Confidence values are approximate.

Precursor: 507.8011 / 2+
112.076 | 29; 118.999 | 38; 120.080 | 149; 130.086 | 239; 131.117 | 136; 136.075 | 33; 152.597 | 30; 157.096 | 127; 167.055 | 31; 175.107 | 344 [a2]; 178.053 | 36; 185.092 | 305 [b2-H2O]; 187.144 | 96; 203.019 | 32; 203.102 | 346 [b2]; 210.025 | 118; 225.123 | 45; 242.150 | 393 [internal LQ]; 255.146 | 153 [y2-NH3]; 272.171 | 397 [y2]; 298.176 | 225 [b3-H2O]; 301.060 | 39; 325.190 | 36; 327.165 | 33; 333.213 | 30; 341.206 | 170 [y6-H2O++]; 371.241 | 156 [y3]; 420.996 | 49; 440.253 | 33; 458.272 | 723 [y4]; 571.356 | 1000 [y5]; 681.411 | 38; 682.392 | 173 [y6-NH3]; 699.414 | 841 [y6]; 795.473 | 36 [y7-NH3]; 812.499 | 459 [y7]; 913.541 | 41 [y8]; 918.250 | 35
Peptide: TTLQLSVPR [99%]
Molecular formula: C44H79N13O14 | Calculated monoisotopic mass: 1013.5869 Da | Measured neutral mass: 1013.588 Da | Stretches of unproven order: P8-R9

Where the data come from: Conditions of this sample: organism: Medusavirus; material: purified virus particles; extract: whole virion proteins, tryptic digest; genome: AP018495. Enzyme used for proteolysis: trypsin. The instrument was Q Exactive Plus.